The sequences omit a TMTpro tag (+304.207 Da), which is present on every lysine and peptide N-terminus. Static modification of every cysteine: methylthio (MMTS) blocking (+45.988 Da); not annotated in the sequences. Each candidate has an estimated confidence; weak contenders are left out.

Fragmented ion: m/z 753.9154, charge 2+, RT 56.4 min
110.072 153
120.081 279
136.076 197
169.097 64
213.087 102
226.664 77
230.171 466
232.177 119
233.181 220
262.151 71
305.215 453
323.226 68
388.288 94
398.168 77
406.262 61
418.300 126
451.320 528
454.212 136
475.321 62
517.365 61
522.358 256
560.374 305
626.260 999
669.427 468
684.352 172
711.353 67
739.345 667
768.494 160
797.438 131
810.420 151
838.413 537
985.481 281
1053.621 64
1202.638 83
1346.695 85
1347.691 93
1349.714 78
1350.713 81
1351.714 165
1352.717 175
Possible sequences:
1. CGDLVFAK (prob. 99%)
Modifications: only the fixed ones
Precursor mass error: -4.6 ppm
Cleavages seen: 6 of 7
Source protein: Hepatoma-derived growth factor (HDGF, P51858)
Protein positions: 12-19
Taxon: Homo sapiens
Measured neutral mass: 1505.816 Da
Fragment assignments:
  451.320 y1
  522.358 y2
  669.427 y3
  768.494 y4
  1053.621 y7
  454.212 b1
  626.260 b3
  739.345 b4
  838.413 b5
  985.481 b6
  711.353 a4
  810.420 a5
  120.081 immonium F
  305.215 tag ion

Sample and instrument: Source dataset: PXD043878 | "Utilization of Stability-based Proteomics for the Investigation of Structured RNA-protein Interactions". Taxon: Homo sapiens. Sample details: strain: LNCaP; material: nuclear lysate. Proteolytic enzyme: trypsin. Which instrument and fragmentation? Orbitrap Exploris 480 and HCD.